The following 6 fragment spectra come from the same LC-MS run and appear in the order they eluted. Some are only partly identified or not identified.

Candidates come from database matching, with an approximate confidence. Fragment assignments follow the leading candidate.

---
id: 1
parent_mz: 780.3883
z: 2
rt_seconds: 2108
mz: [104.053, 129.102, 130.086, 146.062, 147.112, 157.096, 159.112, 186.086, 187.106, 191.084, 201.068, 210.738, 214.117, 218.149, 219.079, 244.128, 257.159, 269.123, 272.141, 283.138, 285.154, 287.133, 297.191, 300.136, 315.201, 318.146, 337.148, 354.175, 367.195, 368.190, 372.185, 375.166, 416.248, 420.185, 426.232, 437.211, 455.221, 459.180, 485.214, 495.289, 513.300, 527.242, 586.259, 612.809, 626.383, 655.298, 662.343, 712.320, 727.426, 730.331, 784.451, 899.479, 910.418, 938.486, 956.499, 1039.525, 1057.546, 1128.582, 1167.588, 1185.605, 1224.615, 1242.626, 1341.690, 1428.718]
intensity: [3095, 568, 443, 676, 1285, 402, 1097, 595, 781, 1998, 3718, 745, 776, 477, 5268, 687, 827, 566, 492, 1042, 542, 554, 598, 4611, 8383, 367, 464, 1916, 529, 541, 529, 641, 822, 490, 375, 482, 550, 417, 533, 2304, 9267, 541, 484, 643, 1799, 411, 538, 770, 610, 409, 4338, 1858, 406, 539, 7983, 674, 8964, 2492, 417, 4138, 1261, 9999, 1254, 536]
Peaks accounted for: 147.11 [y1]; 218.15 [y2]; 315.20 [y3]; 416.25 [y4]; 513.30 [y5]; 626.38 [y6]; 727.43 [y7]; 784.45 [y8]; 899.48 [y9]; 956.50 [y10]; 1057.55 [y11]; 1128.58 [y12]; 1185.61 [y13]; 1242.63 [y14]; 1341.69 [y15]; 1428.72 [y16]; 219.08 [b2]; 318.15 [b3]; 375.17 [b4]; 129.10 [y1-18]; 130.09 [y1-17]; 297.19 [y3-18]; 495.29 [y5-18]; 938.49 [y10-18]; 1167.59 [y13-18]; 1224.62 [y14-18]; 612.81 [y14-18(2+)]; 662.34 [y15-18(2+)]; 201.07 [b2-18]; 300.14 [b3-18]; 485.21 [b6-18]; 586.26 [b7-18]; 191.08 [a2]; 157.10 [internal VG]; 159.11 [internal SV-28]; 186.09 [internal GGA]; 187.11 [internal SV]; 214.12 [internal VGG]; 244.13 [internal SVG]; 285.15 [internal VGGA]; 287.13 [internal GGAT]; 367.20 [internal PTPA]; 104.05 [imm M]
Peptide matches: {"MSVGGATGDGTLPTPAK": "very strong"}

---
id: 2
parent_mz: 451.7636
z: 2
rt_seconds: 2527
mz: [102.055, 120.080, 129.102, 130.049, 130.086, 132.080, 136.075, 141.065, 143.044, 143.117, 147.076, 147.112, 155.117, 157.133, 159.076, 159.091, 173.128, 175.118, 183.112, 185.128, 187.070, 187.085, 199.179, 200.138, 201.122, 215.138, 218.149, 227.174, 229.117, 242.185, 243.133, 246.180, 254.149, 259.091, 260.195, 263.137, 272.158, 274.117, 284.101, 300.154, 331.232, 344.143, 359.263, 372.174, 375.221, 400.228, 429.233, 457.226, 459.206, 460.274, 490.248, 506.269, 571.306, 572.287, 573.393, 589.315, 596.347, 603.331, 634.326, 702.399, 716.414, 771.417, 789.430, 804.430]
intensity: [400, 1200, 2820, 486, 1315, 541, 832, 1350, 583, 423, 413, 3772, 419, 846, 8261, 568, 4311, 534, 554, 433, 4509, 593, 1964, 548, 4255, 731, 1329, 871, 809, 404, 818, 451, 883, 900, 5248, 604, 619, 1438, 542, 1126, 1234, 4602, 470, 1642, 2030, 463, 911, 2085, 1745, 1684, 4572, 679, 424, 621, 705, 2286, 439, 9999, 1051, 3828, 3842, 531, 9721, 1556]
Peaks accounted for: -
Peptide matches: no confident match

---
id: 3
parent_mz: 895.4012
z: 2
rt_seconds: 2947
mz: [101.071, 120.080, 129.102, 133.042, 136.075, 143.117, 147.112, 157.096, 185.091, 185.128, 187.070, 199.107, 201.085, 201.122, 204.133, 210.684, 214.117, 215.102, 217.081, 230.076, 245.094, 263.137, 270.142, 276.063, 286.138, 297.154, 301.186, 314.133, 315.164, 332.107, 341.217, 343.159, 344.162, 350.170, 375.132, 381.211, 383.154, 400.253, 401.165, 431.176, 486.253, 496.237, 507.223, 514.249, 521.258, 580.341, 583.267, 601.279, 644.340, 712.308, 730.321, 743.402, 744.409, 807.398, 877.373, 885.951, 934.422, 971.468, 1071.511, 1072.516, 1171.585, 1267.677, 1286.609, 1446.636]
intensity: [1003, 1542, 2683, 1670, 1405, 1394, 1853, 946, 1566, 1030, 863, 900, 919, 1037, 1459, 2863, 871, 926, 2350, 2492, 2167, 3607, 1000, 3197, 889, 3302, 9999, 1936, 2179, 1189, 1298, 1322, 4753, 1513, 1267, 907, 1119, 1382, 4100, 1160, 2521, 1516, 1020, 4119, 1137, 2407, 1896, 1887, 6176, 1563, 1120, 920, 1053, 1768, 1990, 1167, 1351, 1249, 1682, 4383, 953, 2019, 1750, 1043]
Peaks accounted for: 147.11 [y1]; 204.13 [y2]; 301.19 [y3]; 400.25 [y4]; 644.34 [y6]; 807.40 [y7]; 1071.51 [y9]; 230.08 [b3]; 343.16 [b4]; 129.10 [y1-18]; 580.34 [y6-64]; 743.40 [y7-64]; 315.16 [a4]; 286.14 [internal DGI]; 344.16 [internal PM(ox)V]; 375.13 [internal C(cam)DV]; 507.22 [internal YPM(ox)V]; 133.04 [imm C(cam)]; 136.08 [imm Y]; 744.41 [y7-64+i]; 1072.52 [y9+i]
Peptide matches: {"GDGIC(cam)DVTYYPM(ox)VPGK as its M+2 isotope": "moderate", "GDGIC(cam)DVTYYP(ox)MVPGK as its M+2 isotope": "very weak"}
Too few site-determining ions to place the modification firmly.

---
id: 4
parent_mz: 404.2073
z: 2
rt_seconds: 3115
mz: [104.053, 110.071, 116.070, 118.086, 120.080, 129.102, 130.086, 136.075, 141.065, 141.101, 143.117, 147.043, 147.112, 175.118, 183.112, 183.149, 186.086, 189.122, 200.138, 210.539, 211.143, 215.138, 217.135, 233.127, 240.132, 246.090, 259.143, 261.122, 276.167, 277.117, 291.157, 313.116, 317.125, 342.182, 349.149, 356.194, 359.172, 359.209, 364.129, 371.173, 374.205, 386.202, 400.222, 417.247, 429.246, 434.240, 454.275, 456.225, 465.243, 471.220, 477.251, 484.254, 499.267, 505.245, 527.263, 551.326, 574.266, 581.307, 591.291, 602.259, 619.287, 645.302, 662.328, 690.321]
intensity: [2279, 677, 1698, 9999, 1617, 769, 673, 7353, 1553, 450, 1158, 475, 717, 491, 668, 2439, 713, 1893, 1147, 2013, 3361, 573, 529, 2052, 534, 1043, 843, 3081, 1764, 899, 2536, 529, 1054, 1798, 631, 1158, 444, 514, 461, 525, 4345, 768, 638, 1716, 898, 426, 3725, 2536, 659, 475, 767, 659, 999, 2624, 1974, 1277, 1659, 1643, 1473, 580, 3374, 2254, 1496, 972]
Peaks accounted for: 118.09 [y1]; 189.12 [y2]; 261.12 [b2]; 374.21 [b3]; 505.25 [b4]; 619.29 [b5]; 690.32 [b6]; 356.19 [b3-18]; 602.26 [b5-17]; 233.13 [a2]; 477.25 [a4]; 591.29 [a5]; 662.33 [a6]; 317.13 [internal MNA]; 342.18 [internal PLM]; 359.17 [internal LMN]; 456.23 [internal PLMN]; 527.26 [internal PLMNA]; 104.05 [imm M]; 136.08 [imm Y]
Peptide matches: {"YPLMNAV": "strong"}

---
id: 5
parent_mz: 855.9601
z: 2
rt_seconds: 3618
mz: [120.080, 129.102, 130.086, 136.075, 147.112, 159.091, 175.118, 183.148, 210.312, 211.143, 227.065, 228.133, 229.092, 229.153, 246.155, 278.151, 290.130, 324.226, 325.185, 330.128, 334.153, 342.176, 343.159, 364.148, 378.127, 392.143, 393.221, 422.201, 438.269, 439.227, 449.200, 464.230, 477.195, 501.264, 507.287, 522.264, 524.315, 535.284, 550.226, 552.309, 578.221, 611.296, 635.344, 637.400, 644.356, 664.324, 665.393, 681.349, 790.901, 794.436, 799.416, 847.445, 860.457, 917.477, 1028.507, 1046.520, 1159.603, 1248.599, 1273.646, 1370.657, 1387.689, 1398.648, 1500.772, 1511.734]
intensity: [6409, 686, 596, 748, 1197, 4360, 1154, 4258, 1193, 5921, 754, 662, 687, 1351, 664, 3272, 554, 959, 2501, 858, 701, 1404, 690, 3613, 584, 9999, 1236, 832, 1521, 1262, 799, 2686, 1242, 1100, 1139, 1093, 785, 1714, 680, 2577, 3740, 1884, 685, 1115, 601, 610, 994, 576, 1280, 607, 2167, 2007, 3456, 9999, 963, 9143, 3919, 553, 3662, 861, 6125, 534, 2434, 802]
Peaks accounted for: 175.12 [y1]; 246.16 [y2]; 393.22 [y3]; 522.26 [y4]; 635.34 [y5]; 860.46 [y7]; 917.48 [y8]; 1046.52 [y9]; 1159.60 [y10]; 1273.65 [y11]; 1387.69 [y12]; 1500.77 [y13]; 799.42 [y14(2+)]; 211.14 [b2]; 324.23 [b3]; 438.27 [b4]; 552.31 [b5]; 665.39 [b6]; 794.44 [b7]; 1028.51 [y9-18]; 1370.66 [y12-17]; 790.90 [y14-17(2+)]; 535.28 [b5-17]; 183.15 [a2]; 524.32 [a5]; 637.40 [a6]; 847.45 [p-17(2+)]; 228.13 [internal IN]; 229.09 [internal NN]; 325.19 [internal PIN]; 342.18 [internal INN]; 439.23 [internal PINN]; 681.35 [internal PINNLE]; 120.08 [imm F]
Peptide matches: {"LPINNLEGPQLEFAR": "very strong"}

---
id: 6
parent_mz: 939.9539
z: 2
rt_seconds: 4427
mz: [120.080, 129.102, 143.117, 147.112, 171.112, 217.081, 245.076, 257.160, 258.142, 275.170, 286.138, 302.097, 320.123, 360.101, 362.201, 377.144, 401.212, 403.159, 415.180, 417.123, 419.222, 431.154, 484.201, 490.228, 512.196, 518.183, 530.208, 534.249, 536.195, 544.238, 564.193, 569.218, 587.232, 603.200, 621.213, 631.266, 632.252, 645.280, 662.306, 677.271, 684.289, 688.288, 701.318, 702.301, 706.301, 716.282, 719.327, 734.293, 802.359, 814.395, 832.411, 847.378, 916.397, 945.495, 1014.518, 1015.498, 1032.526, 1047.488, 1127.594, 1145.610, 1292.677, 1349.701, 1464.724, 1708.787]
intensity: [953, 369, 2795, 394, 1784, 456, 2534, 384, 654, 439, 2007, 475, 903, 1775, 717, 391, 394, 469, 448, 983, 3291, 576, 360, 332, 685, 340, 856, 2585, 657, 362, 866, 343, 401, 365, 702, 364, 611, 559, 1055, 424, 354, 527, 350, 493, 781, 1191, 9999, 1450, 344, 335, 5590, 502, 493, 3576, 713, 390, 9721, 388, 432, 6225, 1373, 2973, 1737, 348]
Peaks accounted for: 147.11 [y1]; 275.17 [y2]; 362.20 [y3]; 419.22 [y4]; 534.25 [y5]; 662.31 [y6]; 719.33 [y7]; 832.41 [y8]; 945.50 [y9]; 1032.53 [y10]; 1145.61 [y11]; 1292.68 [y12]; 1349.70 [y13]; 1464.72 [y14]; 1708.79 [y16]; 171.11 [b2]; 286.14 [b3]; 415.18 [b4]; 530.21 [b5]; 587.23 [b6]; 734.29 [b7]; 847.38 [b8]; 1047.49 [b10]; 129.10 [y1-18]; 257.16 [y2-18]; 401.21 [y4-18]; 645.28 [y6-17]; 701.32 [y7-18]; 702.30 [y7-17]; 814.40 [y8-18]; 1014.52 [y10-18]; 1015.50 [y10-17]; 1127.59 [y11-18]; 512.20 [b5-18]; 569.22 [b6-18]; 716.28 [b7-18]; 916.40 [b9-18]; 143.12 [a2]; 258.14 [a3]; 706.30 [a7]; 217.08 [internal DE-28]; 245.08 [internal DE]; 302.10 [internal EDG]; 320.12 [internal DGF]; 360.10 [internal DED]; 417.12 [internal DEDG]; 120.08 [imm F]
Peptide matches: {"GIDEDGFLSLLGQDGSQK": "very strong"}

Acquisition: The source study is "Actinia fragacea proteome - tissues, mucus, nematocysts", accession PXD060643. Sampled organism(s): Actinia fragacea. Proteome survey of the sea anemone Actinia fragacea, comparing the venomous nematocyst extract with four tissues (acrorhagi, tentacles, mesenteric filaments, column) and mucus secretion. Nematocysts were isolated from pooled tentacles of specimen batches, and tissues and mucus were dissected from three specimens, to catalogue toxins, antimicrobial peptides and other bioactive proteins. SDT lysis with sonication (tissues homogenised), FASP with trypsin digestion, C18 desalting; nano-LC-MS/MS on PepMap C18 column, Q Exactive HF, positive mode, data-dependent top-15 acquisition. Conditions of this sample: extract: SDT buffer protein extract, trypsin digest. Enzymatic digestion was performed using trypsin. The instrument in this experiment was Q Exactive HF.